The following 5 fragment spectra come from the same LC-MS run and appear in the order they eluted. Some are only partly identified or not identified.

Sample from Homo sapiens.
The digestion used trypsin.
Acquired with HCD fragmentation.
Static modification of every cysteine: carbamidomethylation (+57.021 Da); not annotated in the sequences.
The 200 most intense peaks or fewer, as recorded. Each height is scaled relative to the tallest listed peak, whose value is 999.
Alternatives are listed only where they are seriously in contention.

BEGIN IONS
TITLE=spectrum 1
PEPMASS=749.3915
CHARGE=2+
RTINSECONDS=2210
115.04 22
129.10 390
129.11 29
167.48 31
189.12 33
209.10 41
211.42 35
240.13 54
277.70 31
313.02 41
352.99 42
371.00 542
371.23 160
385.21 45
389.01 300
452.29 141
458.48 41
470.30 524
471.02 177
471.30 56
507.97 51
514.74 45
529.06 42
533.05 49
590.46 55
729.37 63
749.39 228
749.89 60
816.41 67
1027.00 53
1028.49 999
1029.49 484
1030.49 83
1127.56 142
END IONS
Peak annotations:
y7	816.41
y9 +PD	1028.49
y10 +V	1127.56
b3 +LEK	371.23
b4 +V	470.30
b7^2 +PDS	385.21
y1-18	129.10
b4-18	452.29
p^2	749.39
b4 iso1	471.30
p^2 iso1	749.89
y9 iso1	1029.49
y9 iso2	1030.49
Sequences that fit:
  LEKVPDSPENELK: high
Cleavages seen: 4 of 12

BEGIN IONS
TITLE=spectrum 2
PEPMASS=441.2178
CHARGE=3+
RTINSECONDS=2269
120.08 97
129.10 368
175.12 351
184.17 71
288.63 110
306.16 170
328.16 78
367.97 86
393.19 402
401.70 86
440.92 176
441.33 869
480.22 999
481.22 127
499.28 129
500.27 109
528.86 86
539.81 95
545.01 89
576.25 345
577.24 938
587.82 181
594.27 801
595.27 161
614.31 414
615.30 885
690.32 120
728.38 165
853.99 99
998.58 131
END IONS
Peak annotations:
y1 +R	175.12
y2 +M	306.16
y3 +S	393.19
y4 +S	480.22
y5 +N	594.27
b4	500.27
b5 +D	615.30
b6 +L	728.38
y5-18	576.25
y5-17	577.24
y5-18^2	288.63
y6-17	690.32
y4 iso1	481.22
y5 iso1	595.27
Sequences that fit:
  KQ[+0.9840]ELDLNSSMR: very high
Cleavages seen: 7 of 10

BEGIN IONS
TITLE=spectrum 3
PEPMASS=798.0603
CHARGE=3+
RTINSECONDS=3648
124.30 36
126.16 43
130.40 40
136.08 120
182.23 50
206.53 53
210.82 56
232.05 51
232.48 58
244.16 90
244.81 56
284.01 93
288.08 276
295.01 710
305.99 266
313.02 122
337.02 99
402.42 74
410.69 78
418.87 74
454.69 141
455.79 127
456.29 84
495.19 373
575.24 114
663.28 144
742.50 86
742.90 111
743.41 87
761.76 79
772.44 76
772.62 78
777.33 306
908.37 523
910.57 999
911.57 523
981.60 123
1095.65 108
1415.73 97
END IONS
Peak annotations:
y6	742.50
y8 +PA	910.57
y8^2	455.79
y9 +A	981.60
y10 +N	1095.65
y13^2 +PEY	742.90
b5	495.19
b7 +PA	663.28
b8 +N	777.33
b9 +M	908.37
b9^2	454.69
int PEYNA	575.24
Imm-Y	136.08
y8^2 iso1	456.29
y8 iso1	911.57
Sequences that fit:
  HGN[+0.9840]GQPANMPEYNAPALLELVR: moderate
  HGNGQ[+0.9840]PANMPEYNAPALLELVR: very low

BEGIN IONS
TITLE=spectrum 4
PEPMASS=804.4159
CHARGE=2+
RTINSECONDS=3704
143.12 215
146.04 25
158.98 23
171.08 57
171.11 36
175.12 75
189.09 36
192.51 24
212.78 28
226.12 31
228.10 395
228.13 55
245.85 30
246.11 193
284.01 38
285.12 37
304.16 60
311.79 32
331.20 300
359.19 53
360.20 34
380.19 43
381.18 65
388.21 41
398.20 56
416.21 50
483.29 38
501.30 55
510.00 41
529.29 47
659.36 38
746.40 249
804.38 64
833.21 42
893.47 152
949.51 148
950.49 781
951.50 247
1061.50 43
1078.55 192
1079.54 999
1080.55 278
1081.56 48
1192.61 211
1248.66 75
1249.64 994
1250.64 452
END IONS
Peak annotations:
y1 +R	175.12
y2 +Q[+0.9840]	304.16
y5 +ELI	659.36
y6 +S	746.40
y7 +F	893.47
y8 +G	950.49
y9 +E	1079.54
y10 +I	1192.61
y11 +G	1249.64
b2 +ST	189.09
b3 +G	246.11
b4 +I	359.19
b5 +G	416.21
b6 +I	529.29
b2-18	171.08
b3-18	228.10
b5-18	398.20
a4	331.20
a6	501.30
int GI-28	143.12
int GI	171.11
int GIG	228.13
y8 iso1	951.50
y9 iso1	1080.55
Sequences that fit:
  STGIGIEGFSELIQ[+0.9840]R: very high
Cleavages seen: 11 of 14

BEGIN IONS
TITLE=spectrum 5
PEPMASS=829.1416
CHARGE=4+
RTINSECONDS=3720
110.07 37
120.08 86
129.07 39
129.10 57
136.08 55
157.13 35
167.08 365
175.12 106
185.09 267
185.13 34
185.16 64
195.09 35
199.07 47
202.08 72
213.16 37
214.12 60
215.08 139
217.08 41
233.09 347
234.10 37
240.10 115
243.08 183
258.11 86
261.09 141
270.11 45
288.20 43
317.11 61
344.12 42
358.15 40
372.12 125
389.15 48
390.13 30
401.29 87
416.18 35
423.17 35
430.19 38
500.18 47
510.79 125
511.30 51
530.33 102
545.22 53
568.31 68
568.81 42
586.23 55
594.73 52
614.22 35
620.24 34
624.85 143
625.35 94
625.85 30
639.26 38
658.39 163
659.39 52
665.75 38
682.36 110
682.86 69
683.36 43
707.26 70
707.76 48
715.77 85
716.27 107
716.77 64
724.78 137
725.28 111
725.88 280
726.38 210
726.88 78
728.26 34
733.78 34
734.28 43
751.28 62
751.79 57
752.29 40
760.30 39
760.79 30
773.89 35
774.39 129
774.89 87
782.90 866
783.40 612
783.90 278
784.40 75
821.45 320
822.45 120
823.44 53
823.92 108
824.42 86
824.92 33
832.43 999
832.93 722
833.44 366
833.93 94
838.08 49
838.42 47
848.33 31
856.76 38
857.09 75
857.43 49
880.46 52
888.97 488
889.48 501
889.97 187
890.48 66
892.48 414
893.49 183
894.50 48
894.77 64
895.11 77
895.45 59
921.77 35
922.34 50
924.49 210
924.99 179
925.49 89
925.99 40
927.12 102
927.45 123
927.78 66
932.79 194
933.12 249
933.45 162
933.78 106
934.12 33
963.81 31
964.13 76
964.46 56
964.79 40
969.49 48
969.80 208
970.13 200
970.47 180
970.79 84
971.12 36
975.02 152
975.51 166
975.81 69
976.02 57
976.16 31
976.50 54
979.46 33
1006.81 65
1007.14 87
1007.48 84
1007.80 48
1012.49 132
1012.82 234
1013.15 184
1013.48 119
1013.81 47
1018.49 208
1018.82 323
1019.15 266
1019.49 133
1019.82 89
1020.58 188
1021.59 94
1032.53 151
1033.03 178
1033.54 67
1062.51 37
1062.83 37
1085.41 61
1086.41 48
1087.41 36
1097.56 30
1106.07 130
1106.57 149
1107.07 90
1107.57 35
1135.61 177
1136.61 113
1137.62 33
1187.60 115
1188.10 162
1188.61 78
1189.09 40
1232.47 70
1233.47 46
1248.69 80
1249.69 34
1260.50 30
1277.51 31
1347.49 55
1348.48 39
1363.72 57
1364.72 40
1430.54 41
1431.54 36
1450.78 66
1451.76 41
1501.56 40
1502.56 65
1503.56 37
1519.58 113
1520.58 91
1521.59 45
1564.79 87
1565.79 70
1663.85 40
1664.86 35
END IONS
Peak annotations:
y1 +R	175.12
y2 +L	288.20
y3 +L	401.29
y4 +E	530.33
y5 +Q	658.39
y6 +Y	821.45
y7 +A	892.48
y8 +K	1020.58
y8^2	510.79
y9 +D	1135.61
y9^2	568.31
y10 +L	1248.69
y10^2	624.85
y11 +D	1363.72
y11^2	682.36
y12^2 +S	725.88
y13 +N	1564.79
y13^2	782.90
y14 +V	1663.85
y14^2	832.43
y15^2 +I	888.97
y16^2 +A	924.49
y17^2 +T	975.02
y18^2 +D	1032.53
y19^2 +F	1106.07
y20^2 +Y	1187.60
y22^3 +GH	856.76
y23^3 +N	894.77
y24^3 +N	932.79
y26^3 +EQ	1018.49
b2 +EM	261.09
b3 +E	390.13
b12^2	733.78
y13-18^2	773.89
y13-17^2	774.39
y14-17^2	823.92
y15-17^2	880.46
y19-17^2	1097.56
b2-18	243.08
b3-18	372.12
b4-18	500.18
b5-18	614.22
b8-18	922.34
b9-18	1085.41
b10-18	1232.47
b11-18	1347.49
b12-18^2	724.78
b13-18	1519.58
b13-18^2	760.30
b13-17^2	760.79
a2	233.09
int AI-28	157.13
int AI	185.13
int IV-28	185.16
int DT-18	199.07
int NS	202.08
int IV	213.16
int VN	214.12
int DT	217.08
int EQ-18	240.10
int EQ	258.11
int NSD	317.11
int GHY	358.15
int MEQ	389.15
int VNSD	416.18
int NNGH	423.17
int NSDL	430.19
Imm-H	110.07
Imm-F	120.08
Imm-Y	136.08
a2 iso1	234.10
y8^2 iso1	511.30
y9^2 iso1	568.81
y10^2 iso1	625.35
y5 iso1	659.39
y11^2 iso1	682.86
y11^2 iso2	683.36
b12-18^2 iso1	725.28
y12^2 iso1	726.38
y12^2 iso2	726.88
b12^2 iso1	734.28
y13-17^2 iso1	774.89
y13^2 iso1	783.40
y13^2 iso2	783.90
y13^2 iso3	784.40
y6 iso1	822.45
y14-17^2 iso1	824.42
y14-17^2 iso2	824.92
y14^2 iso1	832.93
y14^2 iso2	833.44
y14^2 iso3	833.93
y22^3 iso1	857.09
y22^3 iso2	857.43
y15^2 iso1	889.48
y15^2 iso2	889.97
y15^2 iso3	890.48
y7 iso1	893.49
y7 iso2	894.50
y23^3 iso1	895.11
y23^3 iso2	895.45
y16^2 iso1	924.99
y16^2 iso2	925.49
y24^3 iso1	933.12
y24^3 iso2	933.45
y24^3 iso3	933.78
y17^2 iso1	975.51
y17^2 iso2	976.02
y26^3 iso1	1018.82
y26^3 iso2	1019.15
y26^3 iso3	1019.49
y8 iso1	1021.59
y18^2 iso1	1033.03
y18^2 iso2	1033.54
b9-18 iso1	1086.41
b9-18 iso2	1087.41
y19^2 iso1	1106.57
y19^2 iso2	1107.07
y19^2 iso3	1107.57
y9 iso1	1136.61
y9 iso2	1137.62
y20^2 iso1	1188.10
y20^2 iso2	1188.61
b10-18 iso1	1233.47
y10 iso1	1249.69
y11 iso1	1364.72
b13-18 iso1	1520.58
b13-18 iso2	1521.59
y13 iso1	1565.79
y14 iso1	1664.86
Sequences that fit:
  EMEQNNGHYFDTAIVNSDLDKAYQELLR: very high
Cleavages seen: 25 of 27